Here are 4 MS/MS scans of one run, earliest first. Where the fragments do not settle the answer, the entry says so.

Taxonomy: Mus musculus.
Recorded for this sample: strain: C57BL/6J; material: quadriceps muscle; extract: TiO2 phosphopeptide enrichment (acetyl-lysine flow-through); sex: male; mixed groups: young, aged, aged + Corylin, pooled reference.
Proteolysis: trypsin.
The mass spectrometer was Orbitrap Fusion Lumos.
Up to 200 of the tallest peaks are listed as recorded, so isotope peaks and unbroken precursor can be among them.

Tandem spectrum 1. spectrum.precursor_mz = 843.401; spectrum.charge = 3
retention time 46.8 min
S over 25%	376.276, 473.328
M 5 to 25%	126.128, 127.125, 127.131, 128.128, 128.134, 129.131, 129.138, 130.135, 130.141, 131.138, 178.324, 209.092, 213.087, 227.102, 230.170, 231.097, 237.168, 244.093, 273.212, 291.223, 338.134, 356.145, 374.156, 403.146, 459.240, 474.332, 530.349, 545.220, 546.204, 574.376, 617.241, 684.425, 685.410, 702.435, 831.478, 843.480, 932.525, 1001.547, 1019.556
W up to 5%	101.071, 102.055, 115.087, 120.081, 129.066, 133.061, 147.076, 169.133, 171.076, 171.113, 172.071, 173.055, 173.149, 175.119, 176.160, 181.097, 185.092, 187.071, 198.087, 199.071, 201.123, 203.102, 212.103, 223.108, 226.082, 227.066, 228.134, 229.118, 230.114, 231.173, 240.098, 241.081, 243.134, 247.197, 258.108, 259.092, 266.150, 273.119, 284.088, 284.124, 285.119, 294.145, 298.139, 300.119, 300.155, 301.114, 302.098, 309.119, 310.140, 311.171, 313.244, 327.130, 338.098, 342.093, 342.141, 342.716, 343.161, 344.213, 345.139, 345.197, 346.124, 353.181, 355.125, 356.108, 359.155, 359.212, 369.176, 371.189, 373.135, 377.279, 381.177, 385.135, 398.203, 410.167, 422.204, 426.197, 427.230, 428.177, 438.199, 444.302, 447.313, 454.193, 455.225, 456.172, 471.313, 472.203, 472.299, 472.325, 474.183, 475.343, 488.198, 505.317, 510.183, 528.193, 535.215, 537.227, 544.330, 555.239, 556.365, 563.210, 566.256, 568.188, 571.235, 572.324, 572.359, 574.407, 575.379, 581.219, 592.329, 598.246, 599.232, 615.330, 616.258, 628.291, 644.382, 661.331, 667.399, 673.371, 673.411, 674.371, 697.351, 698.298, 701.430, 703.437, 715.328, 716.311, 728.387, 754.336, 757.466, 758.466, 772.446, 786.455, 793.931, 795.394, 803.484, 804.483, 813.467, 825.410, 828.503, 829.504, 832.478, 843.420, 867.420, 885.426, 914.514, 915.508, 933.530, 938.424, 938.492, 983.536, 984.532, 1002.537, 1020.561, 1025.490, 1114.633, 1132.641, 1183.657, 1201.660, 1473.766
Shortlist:
1. [Acetyl]-TTENGAVELGSQS[Phospho]LSTEQTPK[TMT6plex] (confidence 0.50)
2. [Acetyl]-TTENGAVELGS[Phospho]QSLSTEQTPK[TMT6plex] (confidence 0.50)
Neutral mass: 2527.181 Da
What each peak is, assuming the first: y2 at 473.33, y1 at 376.28, whole tag at 230.17, y3 at 574.38, b2-H2O at 227.10, b5 at 545.22, y7 at 1019.56, y4 at 702.44, y5 at 831.48, y2 iso1 at 474.33, y6 at 932.53, reporter ion at 127.13, reporter ion at 129.14, b3-H2O at 356.15, reporter ion at 128.13, reporter ion at 128.13, reporter ion at 127.13, reporter ion at 131.14, y2²⁺ at 237.17, b3 at 374.16, reporter ion at 130.14, reporter ion at 126.13, reporter ion at 130.14, reporter ion at 129.13, int(TE-H2O) at 213.09, int(TE) at 231.10, y4-H2O at 684.43, y4-NH3 at 685.41, y7-H2O at 1001.55, int(EN) at 244.09, int(TEN-H2O) at 327.13, b6-NH3 at 599.23, b6 at 616.26, imm. E at 102.06, y5-H2O at 813.47, int(EQ-H2O) at 240.10, y1 iso1 at 377.28, int(TE-CO) at 203.10, int(VE) at 229.12, y6-H2O at 914.51, y3-H2O at 556.37, imm. Q at 101.07, b7 at 715.33, y7 iso1 at 1020.56, b5-NH3 at 528.19, y7-NH3 at 1002.54, y4 iso1 at 703.44, int(AV) at 171.11, int(QT-H2O) at 212.10, int(EQ) at 258.11, int(LS) at 201.12, y9-H3PO4 at 1201.66, int(GA) at 129.07, y3 iso1 at 575.38, y8 at 1132.64, b7-NH3 at 698.30, b6-H2O at 598.25, int(EN-H2O) at 226.08, int(AVE) at 300.16, whole tag iso1 at 231.17, y6 iso1 at 933.53, int(TEQ) at 359.16, y5 iso1 at 832.48, int(GAV) at 228.13, y8-H2O at 1114.63, int(NG) at 172.07, b4 at 488.20, int(EL) at 243.13, int(TEN) at 345.14, y12-H3PO4 at 1473.77, y4-H2O²⁺ at 342.72, int(GSQ) at 273.12, int(ENG) at 301.11, int(QT) at 230.11, y13-H3PO4²⁺ at 793.93

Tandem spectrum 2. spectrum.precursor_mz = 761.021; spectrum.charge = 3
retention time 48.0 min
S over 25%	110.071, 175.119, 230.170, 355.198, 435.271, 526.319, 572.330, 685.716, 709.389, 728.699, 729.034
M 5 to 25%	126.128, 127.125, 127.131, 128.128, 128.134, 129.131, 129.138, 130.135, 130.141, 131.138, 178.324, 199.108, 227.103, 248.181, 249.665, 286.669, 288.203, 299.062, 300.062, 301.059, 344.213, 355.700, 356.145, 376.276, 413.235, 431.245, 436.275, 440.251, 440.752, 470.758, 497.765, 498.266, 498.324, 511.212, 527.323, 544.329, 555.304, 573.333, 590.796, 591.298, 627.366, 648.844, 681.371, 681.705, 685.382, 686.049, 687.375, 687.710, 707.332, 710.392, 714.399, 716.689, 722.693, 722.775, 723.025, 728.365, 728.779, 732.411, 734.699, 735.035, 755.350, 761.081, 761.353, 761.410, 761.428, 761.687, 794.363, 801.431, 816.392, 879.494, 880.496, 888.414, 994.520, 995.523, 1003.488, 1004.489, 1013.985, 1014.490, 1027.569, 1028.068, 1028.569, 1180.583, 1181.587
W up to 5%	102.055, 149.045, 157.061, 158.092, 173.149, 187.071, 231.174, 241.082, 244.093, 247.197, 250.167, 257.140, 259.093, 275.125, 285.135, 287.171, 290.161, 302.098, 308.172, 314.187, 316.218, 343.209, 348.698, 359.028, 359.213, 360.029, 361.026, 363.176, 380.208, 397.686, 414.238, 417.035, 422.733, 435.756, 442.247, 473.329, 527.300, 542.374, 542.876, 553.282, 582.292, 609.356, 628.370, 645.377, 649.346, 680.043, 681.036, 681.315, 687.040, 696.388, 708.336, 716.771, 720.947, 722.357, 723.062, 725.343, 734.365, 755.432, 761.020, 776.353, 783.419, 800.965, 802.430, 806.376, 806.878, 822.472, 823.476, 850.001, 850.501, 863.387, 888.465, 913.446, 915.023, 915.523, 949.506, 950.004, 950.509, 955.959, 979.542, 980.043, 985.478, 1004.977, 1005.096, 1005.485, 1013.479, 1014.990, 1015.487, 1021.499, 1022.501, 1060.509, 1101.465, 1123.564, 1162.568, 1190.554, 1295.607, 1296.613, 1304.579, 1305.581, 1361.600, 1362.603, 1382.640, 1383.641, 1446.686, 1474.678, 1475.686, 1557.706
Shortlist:
1. [TMT6plex]-NS[Phospho]ITSSSDGEDGLHHFLR (confidence 0.65)
2. [TMT6plex]-NSIT[Phospho]SSSDGEDGLHHFLR (confidence 0.10)
3. [TMT6plex]-NSITSS[Phospho]SDGEDGLHHFLR (confidence 0.10)
4. [TMT6plex]-NSITS[Phospho]SSDGEDGLHHFLR (confidence 0.05)
Neutral mass: 2280.041 Da
What each peak is, assuming the first: y4 at 572.33, y5 at 709.39, imm. H at 110.07, y3 at 435.27, y5²⁺ at 355.20, b3-H3PO4 at 526.32, y1 at 175.12, whole tag at 230.17, y4 iso1 at 573.33, b2-H3PO4 at 413.24, y7 at 879.49, reporter ion at 131.14, y5 iso1 at 710.39, y8 at 994.52, y7²⁺ at 440.25, reporter ion at 129.14, reporter ion at 129.13, y7 iso1 at 880.50, reporter ion at 127.13, reporter ion at 130.14, b4-H2O at 707.33, reporter ion at 128.13, reporter ion at 128.13, reporter ion at 130.14, b8-H3PO4 at 1003.49, y10²⁺ at 590.80, y5²⁺ iso1 at 355.70, reporter ion at 127.13, y2 at 288.20, reporter ion at 126.13, y10²⁺ iso1 at 591.30, b4-H3PO4 at 627.37, precursor-H3PO4³⁺ at 728.37, b1 at 344.21, y7²⁺ iso1 at 440.75, y8 iso1 at 995.52, y10 iso1 at 1181.59, y10 at 1180.58, y3 iso1 at 436.28, y4²⁺ at 286.67, b8-H3PO4 iso1 at 1004.49, b5-H3PO4 at 714.40, precursor-NH3³⁺ at 755.35, y8²⁺ at 497.77, y4-NH3 at 555.30, b5-H2O at 794.36, y8²⁺ iso1 at 498.27, b6-H3PO4 at 801.43, b3-H3PO4 iso1 at 527.32, b2 at 511.21, imm. E at 102.06, int(HF) at 285.14, b17-H3PO4²⁺ iso1 at 1005.49, int(HH) at 275.13, b11-H3PO4 at 1304.58, y6 at 822.47, b8 at 1101.47, int(GLH) at 308.17, b11-H3PO4 iso1 at 1305.58, b12-H3PO4 at 1361.60, y11 iso1 at 1296.61, y11 at 1295.61, b4-H2O iso1 at 708.34, b14-H3PO4²⁺ at 806.38, int(DGE) at 302.10, b12-H3PO4 iso1 at 1362.60, b2-H3PO4 iso1 at 414.24, b13-H3PO4 iso1 at 1475.69, b4 at 725.34, int(HF-CO) at 257.14, precursor³⁺ at 761.02, y9 at 1123.56, b7-H3PO4 at 888.47, b9-H3PO4 at 1060.51, int(GE) at 187.07, y6 iso1 at 823.48, a1 at 316.22, y10-H2O at 1162.57, y12 iso1 at 1383.64, b4-H3PO4 iso1 at 628.37, y1-NH3 at 158.09, whole tag iso1 at 231.17, y4²⁺ iso1 at 287.17, b13-H3PO4 at 1474.68, y9-H2O²⁺ at 553.28, b6-H3PO4 iso1 at 802.43, b14-H3PO4²⁺ iso1 at 806.88, y12 at 1382.64, b17-H3PO4²⁺ at 1004.98

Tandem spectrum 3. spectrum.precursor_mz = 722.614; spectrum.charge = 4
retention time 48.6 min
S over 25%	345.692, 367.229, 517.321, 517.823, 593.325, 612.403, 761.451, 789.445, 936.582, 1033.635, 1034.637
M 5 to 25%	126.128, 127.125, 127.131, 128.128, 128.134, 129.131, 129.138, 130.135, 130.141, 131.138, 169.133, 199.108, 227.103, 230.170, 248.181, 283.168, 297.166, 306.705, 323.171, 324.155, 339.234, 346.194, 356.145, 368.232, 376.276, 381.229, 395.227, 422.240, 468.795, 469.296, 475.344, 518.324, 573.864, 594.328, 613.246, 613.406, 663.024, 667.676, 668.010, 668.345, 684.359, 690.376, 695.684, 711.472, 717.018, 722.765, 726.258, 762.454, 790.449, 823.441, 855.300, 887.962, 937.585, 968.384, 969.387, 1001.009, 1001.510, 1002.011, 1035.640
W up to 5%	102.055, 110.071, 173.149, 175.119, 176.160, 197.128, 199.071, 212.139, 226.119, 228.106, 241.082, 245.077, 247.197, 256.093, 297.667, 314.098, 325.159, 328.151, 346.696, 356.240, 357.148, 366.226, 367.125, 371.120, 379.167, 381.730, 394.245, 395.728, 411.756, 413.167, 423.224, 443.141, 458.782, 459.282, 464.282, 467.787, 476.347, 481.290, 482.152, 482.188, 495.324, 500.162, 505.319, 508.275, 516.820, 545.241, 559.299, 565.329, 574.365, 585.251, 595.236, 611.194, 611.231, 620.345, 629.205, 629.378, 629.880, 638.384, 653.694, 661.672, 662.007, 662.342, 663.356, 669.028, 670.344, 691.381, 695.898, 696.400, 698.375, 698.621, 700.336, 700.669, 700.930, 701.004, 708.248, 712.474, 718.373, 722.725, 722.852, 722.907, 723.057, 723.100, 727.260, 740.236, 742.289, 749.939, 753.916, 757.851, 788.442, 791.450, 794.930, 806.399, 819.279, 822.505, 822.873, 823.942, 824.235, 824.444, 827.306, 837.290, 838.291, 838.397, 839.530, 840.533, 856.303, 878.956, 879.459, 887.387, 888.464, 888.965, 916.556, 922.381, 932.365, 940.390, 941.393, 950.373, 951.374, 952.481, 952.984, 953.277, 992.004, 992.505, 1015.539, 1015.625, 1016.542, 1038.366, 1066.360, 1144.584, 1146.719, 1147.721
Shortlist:
1. [TMT6plex]-HPEPVPEEGS[Phospho]EDELPPQVHK[TMT6plex]V (confidence 0.99)
Calculated mass: 2886.4206 Da
Neutral mass: 2886.427 Da
Residues whose order the peaks leave open: P6-E7, G9-E11, K20-V21
What each peak is: y7²⁺ at 517.32, b1 at 367.23, b5 at 789.45, y7 at 1033.64, b3 at 593.33, y7²⁺ iso1 at 517.82, b4²⁺ at 345.69, a5 at 761.45, y3 at 612.40, y7 iso1 at 1034.64, y6 at 936.58, whole tag at 230.17, int(PEP) at 324.16, b5 iso1 at 790.45, int(PE) at 227.10, int(PV-CO) at 169.13, y2 at 475.34, y6²⁺ at 468.80, y4 at 711.47, int(PEE) at 356.15, b3²⁺ at 297.17, b3 iso1 at 594.33, int(PE-CO) at 199.11, y16-H3PO4²⁺ iso1 at 1001.51, b4²⁺ iso1 at 346.19, b5²⁺ at 395.23, y6 iso1 at 937.59, y16-H3PO4²⁺ at 1001.01, a5 iso1 at 762.45, b1 iso1 at 368.23, y7²⁺ iso2 at 518.32, a1 at 339.23, b4 at 690.38, int(PPQ) at 323.17, reporter ion at 127.13, reporter ion at 131.14, reporter ion at 130.14, reporter ion at 128.13, reporter ion at 130.14, reporter ion at 129.13, y3 iso1 at 613.41, y14-H3PO4²⁺ at 887.96, y6²⁺ iso1 at 469.30, reporter ion at 129.14, reporter ion at 126.13, int(PPQV) at 422.24, reporter ion at 128.13, y13-H3PO4²⁺ at 823.44, y7 iso2 at 1035.64, y3²⁺ at 306.71, reporter ion at 127.13, y8²⁺ at 573.86, y16-H3PO4²⁺ iso2 at 1002.01, y5 at 839.53, b7 at 1015.54, y13-H3PO4²⁺ iso1 at 823.94, a3 at 565.33, y14-H3PO4²⁺ iso1 at 888.46, int(PEEG) at 413.17, y10²⁺ iso1 at 696.40, y16³⁺ iso1 at 700.67, y4 iso1 at 712.47, y10²⁺ at 695.90, b5²⁺ iso1 at 395.73, y16³⁺ at 700.34, imm. H at 110.07, b5 iso2 at 791.45, b3²⁺ iso1 at 297.67, y8²⁺ iso1 at 574.37, int(ED) at 245.08, int(PPQVHK[TMT6plex]) at 916.56, int(PV) at 197.13, y8 at 1146.72, y5-NH3 at 822.51, int(PEPV) at 423.22, y9²⁺ at 638.38, y5-NH3²⁺ at 411.76, y15-H3PO4²⁺ iso1 at 952.98, int(PQ) at 226.12, b2 at 464.28, int(PEP) iso1 at 325.16, y12-H3PO4²⁺ at 794.93, y2 iso1 at 476.35, int(PPQVH) at 559.30, y14-H3PO4²⁺ iso2 at 888.97, y16³⁺ iso2 at 701.00, y9-H2O²⁺ at 629.38, y15-H3PO4²⁺ at 952.48, int(HK[TMT6plex]) at 495.32, y4²⁺ at 356.24, y5 iso1 at 840.53, y13-H3PO4²⁺ iso2 at 824.44, y8 iso1 at 1147.72, int(PEE) iso1 at 357.15, b7²⁺ at 508.28, b8 at 1144.58, imm. E at 102.06, int(PE) iso1 at 228.11, b4²⁺ iso2 at 346.70, b7 iso1 at 1016.54, y9-H2O²⁺ iso1 at 629.88, b4 iso1 at 691.38, b12-H3PO4²⁺ at 757.85

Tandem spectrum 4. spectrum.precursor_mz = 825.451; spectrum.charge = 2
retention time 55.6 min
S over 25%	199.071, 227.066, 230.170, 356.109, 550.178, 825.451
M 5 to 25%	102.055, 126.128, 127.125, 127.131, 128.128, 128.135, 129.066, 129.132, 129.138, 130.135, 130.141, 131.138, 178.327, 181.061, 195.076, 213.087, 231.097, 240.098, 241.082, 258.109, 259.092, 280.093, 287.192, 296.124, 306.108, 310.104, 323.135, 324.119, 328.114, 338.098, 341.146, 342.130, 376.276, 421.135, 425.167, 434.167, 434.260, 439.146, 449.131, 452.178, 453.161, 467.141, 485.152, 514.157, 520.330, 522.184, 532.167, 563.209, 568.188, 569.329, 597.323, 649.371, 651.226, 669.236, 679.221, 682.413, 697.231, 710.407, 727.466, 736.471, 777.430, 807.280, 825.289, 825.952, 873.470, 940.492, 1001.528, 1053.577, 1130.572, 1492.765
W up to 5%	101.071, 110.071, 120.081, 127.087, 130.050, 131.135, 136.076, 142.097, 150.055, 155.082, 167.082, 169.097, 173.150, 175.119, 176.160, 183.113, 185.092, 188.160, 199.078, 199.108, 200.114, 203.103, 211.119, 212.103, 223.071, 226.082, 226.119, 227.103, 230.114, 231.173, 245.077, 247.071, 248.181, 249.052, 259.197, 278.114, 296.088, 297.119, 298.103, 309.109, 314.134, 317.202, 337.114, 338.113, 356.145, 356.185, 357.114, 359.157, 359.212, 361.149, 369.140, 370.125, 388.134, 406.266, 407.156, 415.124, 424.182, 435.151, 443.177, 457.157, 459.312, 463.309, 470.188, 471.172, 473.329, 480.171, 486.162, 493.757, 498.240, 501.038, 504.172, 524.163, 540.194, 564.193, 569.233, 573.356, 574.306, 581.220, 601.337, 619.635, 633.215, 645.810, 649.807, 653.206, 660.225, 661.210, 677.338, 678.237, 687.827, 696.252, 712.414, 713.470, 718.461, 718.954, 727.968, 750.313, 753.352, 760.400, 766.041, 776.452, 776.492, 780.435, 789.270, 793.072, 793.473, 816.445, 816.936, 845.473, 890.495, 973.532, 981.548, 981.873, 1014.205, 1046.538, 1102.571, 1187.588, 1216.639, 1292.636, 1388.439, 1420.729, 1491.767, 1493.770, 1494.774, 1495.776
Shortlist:
1. [TMT6plex]-GFYIYQEGSK[TMT6plex] (confidence 0.99)
Calculated mass: 1648.8867 Da
Neutral mass: 1648.887 Da
Residues whose order the peaks leave open: none
What each peak is: precursor²⁺ at 825.45, whole tag at 230.17, reporter ion at 131.14, reporter ion at 130.14, reporter ion at 129.13, b3 at 597.32, reporter ion at 128.14, reporter ion at 130.14, reporter ion at 126.13, y6 at 940.49, reporter ion at 128.13, y1 at 376.28, reporter ion at 127.13, b4 at 710.41, y3 at 520.33, reporter ion at 129.14, precursor²⁺ iso1 at 825.95, b2 at 434.26, reporter ion at 127.13, y4 at 649.37, b5 at 873.47, y7 at 1053.58, y5 at 777.43, a3 at 569.33, a4 at 682.41, b6 at 1001.53, imm. E at 102.06, b1 at 287.19, b7 at 1130.57, a2 at 406.27, y2 at 463.31, precursor-H2O²⁺ at 816.45, precursor-NH3²⁺ at 816.94, y5-NH3 at 760.40, imm. F at 120.08, y8 at 1216.64, a1 at 259.20, b8 at 1187.59, imm. Q at 101.07, a5 at 845.47, a6 at 973.53, a7 at 1102.57, reporter ion at 131.14, whole tag iso1 at 231.17, imm. Y at 136.08